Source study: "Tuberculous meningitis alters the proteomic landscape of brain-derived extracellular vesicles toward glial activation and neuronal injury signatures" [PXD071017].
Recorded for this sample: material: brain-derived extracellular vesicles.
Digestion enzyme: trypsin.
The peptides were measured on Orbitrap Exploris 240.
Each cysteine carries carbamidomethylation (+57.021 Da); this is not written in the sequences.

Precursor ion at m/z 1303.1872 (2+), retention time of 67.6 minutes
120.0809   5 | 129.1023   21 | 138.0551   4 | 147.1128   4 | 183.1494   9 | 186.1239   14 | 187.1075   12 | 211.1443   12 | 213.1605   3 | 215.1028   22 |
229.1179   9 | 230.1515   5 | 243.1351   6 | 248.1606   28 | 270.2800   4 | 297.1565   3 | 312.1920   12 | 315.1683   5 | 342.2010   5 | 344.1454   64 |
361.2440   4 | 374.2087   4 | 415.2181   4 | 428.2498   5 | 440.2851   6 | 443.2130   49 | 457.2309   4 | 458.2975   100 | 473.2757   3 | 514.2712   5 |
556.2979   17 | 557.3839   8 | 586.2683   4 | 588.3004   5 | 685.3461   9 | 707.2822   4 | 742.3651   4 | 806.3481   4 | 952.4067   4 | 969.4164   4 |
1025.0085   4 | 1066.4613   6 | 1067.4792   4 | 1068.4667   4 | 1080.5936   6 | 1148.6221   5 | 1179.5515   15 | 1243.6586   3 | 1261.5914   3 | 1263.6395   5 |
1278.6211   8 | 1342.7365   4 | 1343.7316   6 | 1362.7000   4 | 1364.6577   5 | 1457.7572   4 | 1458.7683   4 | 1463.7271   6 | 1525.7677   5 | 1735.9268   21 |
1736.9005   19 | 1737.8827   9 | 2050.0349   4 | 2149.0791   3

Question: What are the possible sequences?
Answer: DVEVLEGKPIYVDCFGNLVPLTK [0.99]

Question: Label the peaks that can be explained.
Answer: 120.0809 F immonium; 129.1023 y1-18; 147.1128 y1; 183.1494 int PI-28; 186.1239 int GK; 187.1075 a2; 211.1443 int PI; 213.1605 int VL; 215.1028 b2; 229.1179 int VE; 230.1515 y2-18; 243.1351 int LE; 248.1606 y2; 297.1565 int EGK-18; 312.1920 int PLT; 315.1683 int EGK; 342.2010 int EVL; 344.1454 b3; 361.2440 y3; 374.2087 int PIY; 415.2181 a4; 428.2498 int LEGK; 440.2851 y4-18; 443.2130 b4; 458.2975 y4; 473.2757 int PIYV; 556.2979 b5; 588.3004 int PIYVD; 685.3461 b6; 742.3651 b7; 1025.0085 b18^2+; 1080.5936 b10; 1148.6221 y10; 1243.6586 b11; 1263.6395 y11; 1342.7365 b12; 1362.7000 y12; 1457.7572 b13; 1458.7683 b13 13C; 1525.7677 y13; 1735.9268 y15